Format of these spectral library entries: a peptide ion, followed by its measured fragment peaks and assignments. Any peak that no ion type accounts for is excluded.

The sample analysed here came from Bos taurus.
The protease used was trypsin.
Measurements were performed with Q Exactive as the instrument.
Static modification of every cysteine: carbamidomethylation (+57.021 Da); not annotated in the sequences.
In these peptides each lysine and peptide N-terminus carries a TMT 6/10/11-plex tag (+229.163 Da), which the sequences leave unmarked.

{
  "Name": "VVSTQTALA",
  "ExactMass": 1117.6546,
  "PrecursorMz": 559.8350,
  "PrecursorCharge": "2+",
  "mz": [230.1703, 616.3898, 515.3394, 428.3071, 329.2386, 744.4445, 101.0714, 598.3762, 827.4828, 845.4926, 203.1391, 497.3287, 916.5297, 301.2433, 716.4515],
  "I": [100, 43, 38, 35, 32, 32, 27, 27, 25, 20, 19, 16, 13, 11, 7],
  "ann": ["cleaved tag", "b4", "b3", "b2", "b1", "b5", "immonium Q", "b4-H2O", "b6-H2O", "b6", "y2", "b3-H2O", "b7", "a1", "a5"]
}
Confidence: almost certain